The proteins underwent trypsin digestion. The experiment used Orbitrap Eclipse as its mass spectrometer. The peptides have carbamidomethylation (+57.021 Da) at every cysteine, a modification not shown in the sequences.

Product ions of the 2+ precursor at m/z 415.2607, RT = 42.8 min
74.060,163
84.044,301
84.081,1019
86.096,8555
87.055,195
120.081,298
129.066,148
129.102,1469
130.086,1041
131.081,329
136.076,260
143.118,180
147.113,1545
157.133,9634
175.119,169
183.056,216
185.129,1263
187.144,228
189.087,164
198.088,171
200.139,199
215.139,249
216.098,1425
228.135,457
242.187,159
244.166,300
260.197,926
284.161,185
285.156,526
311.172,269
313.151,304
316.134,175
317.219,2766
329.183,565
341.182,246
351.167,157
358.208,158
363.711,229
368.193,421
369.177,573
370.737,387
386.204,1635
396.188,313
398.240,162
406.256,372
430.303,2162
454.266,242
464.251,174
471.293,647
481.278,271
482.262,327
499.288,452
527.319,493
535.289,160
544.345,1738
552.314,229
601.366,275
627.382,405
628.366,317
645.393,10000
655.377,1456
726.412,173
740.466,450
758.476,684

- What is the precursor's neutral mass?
  By the relation M = (m/z − 1.00728) × 2, M is 828.507 Da.

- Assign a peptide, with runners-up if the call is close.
  ALTNLGLK
Confidence: 99%

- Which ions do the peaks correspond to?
  immonium T (74.06); immonium K-NH3 (84.08); immonium L/I (86.10); immonium N (87.06); y1-H2O (129.10); y1-NH3 (130.09); y1 (147.11); a2 (157.13); b2 (185.13); int. LT-CO (187.14); int. TN-H2O (198.09); int. NL-CO (200.14); int. LT (215.14); int. TN (216.10); int. NL (228.14); y2-H2O (242.19); y2 (260.20); int. NLG (285.16); int. LTN-H2O (311.17); y3 (317.22); int. LTN (329.18); y7-H2O²⁺ (370.74); int. TNLG (386.20); int. NLGL (398.24); precursor-H2O²⁺ (406.26); y4 (430.30); y5-NH3 (527.32); y5 (544.35); b6-H2O (552.31); y6-H2O (627.38); y6-NH3 (628.37); y6 (645.39); y7-H2O (740.47); y7 (758.48)